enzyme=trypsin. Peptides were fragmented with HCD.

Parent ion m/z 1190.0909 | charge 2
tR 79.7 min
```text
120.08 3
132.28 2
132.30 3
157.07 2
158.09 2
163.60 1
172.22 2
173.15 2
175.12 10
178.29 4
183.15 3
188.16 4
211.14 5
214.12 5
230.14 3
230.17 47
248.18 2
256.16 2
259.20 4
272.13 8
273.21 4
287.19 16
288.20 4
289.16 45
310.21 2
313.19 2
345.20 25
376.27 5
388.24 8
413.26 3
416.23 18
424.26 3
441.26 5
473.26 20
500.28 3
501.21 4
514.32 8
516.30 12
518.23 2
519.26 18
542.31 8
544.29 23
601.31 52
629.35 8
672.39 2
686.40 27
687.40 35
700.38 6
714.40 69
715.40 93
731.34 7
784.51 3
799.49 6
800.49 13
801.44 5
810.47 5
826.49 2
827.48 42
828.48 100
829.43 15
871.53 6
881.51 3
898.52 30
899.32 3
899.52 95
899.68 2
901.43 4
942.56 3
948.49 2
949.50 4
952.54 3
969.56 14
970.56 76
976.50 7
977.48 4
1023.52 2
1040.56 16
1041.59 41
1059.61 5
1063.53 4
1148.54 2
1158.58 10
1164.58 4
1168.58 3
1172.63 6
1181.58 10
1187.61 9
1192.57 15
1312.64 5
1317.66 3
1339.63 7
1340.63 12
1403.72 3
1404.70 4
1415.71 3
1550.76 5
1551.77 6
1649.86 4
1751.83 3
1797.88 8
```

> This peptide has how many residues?
It contains 20 residues.

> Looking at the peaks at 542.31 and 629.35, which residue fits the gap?
Gap of 87.04 observed, consistent with residue mass 87.03 for serine (S).

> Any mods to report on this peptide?
Yes, this peptide has a TMT 6/10/11-plex tag on the N-terminus.

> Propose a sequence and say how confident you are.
{"(tmt)-GPGTSAEFSEFPLVNVNDNR": "99%"}

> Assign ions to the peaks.
230.17 cleaved tag; 289.16 y2; 1040.56 y9; 287.19 b1; 829.43 b7; 1192.57 b10; 1340.63 b11+i; 175.12 y1; 1181.58 prec-NH3²⁺; 1187.61 y10; 629.35 b5; 272.13 y2-NH3; 542.31 b4; 514.32 a4; 1339.63 b11; 976.50 b8; 731.34 y6; 700.38 b6; 1551.77 y13+i; 441.26 b3; 1550.76 y13; 259.20 a1; 1063.53 b9; 1164.58 a10; 501.21 y4-NH3; 1403.72 y12; 120.08 imm(F); 413.26 a3; 518.23 y4; 1023.52 y9-NH3; 948.49 a8; 158.09 y1-NH3; 672.39 a6

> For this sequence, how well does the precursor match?
The mass error is -1.4 ppm, as the calculated m/z is 1190.0925.